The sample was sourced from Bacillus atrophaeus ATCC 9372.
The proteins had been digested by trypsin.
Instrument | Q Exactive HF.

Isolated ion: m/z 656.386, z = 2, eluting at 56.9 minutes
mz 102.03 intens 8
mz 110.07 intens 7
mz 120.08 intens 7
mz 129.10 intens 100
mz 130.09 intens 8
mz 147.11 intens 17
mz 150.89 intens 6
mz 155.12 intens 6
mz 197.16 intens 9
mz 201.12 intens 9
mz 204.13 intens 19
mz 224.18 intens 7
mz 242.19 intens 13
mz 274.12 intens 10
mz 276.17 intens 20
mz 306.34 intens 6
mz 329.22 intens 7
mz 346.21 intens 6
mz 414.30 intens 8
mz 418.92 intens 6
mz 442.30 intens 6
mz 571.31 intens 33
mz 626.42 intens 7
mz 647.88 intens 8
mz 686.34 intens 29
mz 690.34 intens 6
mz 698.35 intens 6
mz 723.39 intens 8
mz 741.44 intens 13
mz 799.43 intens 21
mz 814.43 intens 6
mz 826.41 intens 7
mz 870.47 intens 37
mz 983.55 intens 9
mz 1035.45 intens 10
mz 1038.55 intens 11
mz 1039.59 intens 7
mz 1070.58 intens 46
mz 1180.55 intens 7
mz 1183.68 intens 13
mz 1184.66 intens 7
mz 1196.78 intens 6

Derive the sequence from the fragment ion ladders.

The precursor has m/z 656.386 and charge 2+, which gives a neutral mass of 1310.757 Da.

Starting from water plus a proton (19.018), the y series reads from the C-terminus:
y1 147.11: +128.09 = K
y2 204.13: +57.02 = G
y4 346.21: +142.08 = tentatively A + A
y 571.31: +225.10 = a gap that could be P + Q
y 686.34: +115.03 = D
y 799.43: +113.09 = L/I
y 870.47: +71.04 = A
y 983.55: +113.08 = L/I
y 1070.58: +87.03 = S
y 1183.68: +113.10 = L/I
Mass difference, last y ion to MH+: 128.08 = K

b ladder as read from the N-terminus, with a proton (1.007) as the base:
b2 242.19: +241.18 = a gap that could be K + L/I
b3 329.22: +87.03 = S
b4 442.30: +113.08 = L/I
b6 626.42: +184.12 = a gap that could be A + L/I
b7 741.44: +115.02 = D

So far the sequence reads KLSLALD[225.10 Da][142.08 Da]GK, with masses in place of the unread parts. Each L may be isoleucine.

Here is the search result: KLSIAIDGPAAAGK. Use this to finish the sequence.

- GPA: calculated 225.111, observed 225.10
- AA: calculated 142.074, observed 142.08
Total: 1310.756 Da calculated, 1310.757 Da from the precursor.

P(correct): 99%
Ion assignments: 129.10 = y1-H2O; 130.09 = y1-NH3; 147.11 = y1; 201.12 = internal-LS; 204.13 = y2; 224.18 = b2-H2O; 242.19 = b2; 329.22 = b3; 346.21 = y4; 414.30 = a4; 442.30 = b4; 571.31 = y7; 626.42 = b6; 647.88 = parent-NH3^2; 686.34 = y8; 741.44 = b7; 799.43 = y9; 870.47 = y10; 983.55 = y11; 1070.58 = y12; 1183.68 = y13